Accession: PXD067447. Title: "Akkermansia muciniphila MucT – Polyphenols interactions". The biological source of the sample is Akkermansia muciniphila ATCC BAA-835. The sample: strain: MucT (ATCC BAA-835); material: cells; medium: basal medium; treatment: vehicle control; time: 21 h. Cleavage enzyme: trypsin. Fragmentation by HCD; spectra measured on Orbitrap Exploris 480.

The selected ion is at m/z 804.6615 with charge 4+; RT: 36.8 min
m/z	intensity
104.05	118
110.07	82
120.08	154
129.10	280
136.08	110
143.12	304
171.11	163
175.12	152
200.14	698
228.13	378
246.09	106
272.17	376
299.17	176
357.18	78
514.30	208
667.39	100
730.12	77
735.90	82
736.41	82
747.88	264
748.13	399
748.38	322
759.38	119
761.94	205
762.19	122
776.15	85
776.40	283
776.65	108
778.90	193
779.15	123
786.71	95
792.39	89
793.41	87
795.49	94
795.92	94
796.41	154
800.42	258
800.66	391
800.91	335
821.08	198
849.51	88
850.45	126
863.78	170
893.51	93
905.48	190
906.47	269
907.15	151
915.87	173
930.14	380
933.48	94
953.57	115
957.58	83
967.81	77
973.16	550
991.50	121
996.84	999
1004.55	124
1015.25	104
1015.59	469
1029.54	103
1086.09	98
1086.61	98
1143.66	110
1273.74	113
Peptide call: NLAEAQKWYERAAELGNEDALANVERVR
Probability: 90%
Not ruled out: none
Chemical formula: C138H219N43O46
Theoretical neutral mass: 3214.6119 Da
Mass error: +1.5 ppm
Share of listed intensity explained: 46%
Bonds covered: 9 of 27
Protein match: Sel1 domain protein repeat-containing protein (Amuc_2163, B2UPU2)
Neutral mass: 3214.617 Da
Ion assignments: imm. Y = 136.08 | y1 = 175.12 | a2 = 200.14 | b2 = 228.13 | b3 = 299.17 | y9++ = 514.30 | y25++++ = 730.12 | y26++++ = 747.88 | y26++++ 13C = 748.13 | y26++++ 13C2 = 748.38 | y27++++ = 776.15 | y27++++ 13C = 776.40 | y27++++ 13C2 = 776.65 | y21+++ = 821.08 | y22+++ = 863.78 | y23+++ = 906.47 | y24+++ = 930.14 | y25+++ = 973.16 | y26+++ = 996.84